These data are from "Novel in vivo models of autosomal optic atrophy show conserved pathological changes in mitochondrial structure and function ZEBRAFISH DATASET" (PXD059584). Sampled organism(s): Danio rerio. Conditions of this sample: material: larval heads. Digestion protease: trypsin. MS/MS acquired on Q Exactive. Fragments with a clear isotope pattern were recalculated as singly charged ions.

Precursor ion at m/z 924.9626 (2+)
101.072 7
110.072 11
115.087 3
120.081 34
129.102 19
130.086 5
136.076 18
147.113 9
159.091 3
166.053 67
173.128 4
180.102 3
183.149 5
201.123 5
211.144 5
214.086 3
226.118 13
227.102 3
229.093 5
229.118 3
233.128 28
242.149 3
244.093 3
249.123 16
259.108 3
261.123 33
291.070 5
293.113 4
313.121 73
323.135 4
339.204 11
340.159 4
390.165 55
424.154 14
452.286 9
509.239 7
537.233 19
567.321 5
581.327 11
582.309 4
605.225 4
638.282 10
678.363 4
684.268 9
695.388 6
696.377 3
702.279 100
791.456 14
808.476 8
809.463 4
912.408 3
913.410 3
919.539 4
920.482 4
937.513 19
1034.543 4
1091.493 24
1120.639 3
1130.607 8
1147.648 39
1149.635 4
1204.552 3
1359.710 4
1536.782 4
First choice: NNKPQLLEPIPYEFM[Oxidation]
Estimated confidence: 99%
Theoretical neutral mass: 1847.9128 Da
Explained intensity: 83%
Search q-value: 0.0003
Species: Danio rerio
Neutral mass: 1847.911 Da
Cleavage: one end was not made by the enzyme
Peak labels:
mz,ion
166.053,y1+
313.121,y2+
605.225,y4+
702.279,y5+
912.408,y7+
229.093,b2+
582.309,b5+
695.388,b6+
808.476,b7+
937.513,b8+
1034.543,b9+
1147.648,b10+
1536.782,b13+
249.123,y2-CH4SO+
424.154,y3-H2O+
638.282,y5-CH4SO+
684.268,y5-H2O+
340.159,b3-NH3+
678.363,b6-NH3+
791.456,b7-NH3+
920.482,b8-NH3+
1130.607,b10-NH3+
183.149,PI-CO internal
211.144,PI internal
226.118,PQ internal
227.102,EP internal
233.128,PY-CO internal
242.149,QL internal
261.123,PY internal
293.113,YE internal
339.204,PQL internal
390.165,PYE internal
452.286,PQLL internal
537.233,PYEF internal
581.327,PQLLE internal
101.072,Q immonium
120.081,F immonium
136.076,Y immonium
913.410,y7+ isotope